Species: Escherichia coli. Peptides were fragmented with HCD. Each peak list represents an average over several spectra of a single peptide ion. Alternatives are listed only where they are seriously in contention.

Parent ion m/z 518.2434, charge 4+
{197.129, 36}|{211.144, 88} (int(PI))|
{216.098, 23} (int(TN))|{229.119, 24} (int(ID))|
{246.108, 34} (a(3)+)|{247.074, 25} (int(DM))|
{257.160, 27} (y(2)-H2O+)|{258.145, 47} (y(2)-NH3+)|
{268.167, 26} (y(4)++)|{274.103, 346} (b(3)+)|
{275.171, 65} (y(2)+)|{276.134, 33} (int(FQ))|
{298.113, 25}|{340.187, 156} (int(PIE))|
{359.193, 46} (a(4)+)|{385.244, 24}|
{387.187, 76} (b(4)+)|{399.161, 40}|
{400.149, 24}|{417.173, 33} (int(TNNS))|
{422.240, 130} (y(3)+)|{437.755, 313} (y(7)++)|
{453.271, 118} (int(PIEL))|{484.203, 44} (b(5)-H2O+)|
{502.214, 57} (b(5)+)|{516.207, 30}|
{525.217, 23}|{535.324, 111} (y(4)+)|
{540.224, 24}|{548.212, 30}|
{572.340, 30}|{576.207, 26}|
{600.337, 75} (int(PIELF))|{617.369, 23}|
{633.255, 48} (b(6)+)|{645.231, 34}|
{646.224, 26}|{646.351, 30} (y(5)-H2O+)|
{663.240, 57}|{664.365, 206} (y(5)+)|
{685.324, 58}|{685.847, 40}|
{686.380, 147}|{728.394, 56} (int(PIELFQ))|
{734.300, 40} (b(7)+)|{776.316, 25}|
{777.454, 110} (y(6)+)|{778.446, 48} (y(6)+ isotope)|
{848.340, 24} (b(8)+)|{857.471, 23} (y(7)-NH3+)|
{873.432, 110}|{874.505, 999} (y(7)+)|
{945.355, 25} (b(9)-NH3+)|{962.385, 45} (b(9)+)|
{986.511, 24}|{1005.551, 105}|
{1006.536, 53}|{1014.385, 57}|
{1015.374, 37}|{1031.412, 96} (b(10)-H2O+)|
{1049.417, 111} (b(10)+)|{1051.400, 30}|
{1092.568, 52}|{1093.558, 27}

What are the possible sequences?
SGEIDMTNNSM(+15.99)PIELFQK
Assignment confidence: near certain, 99%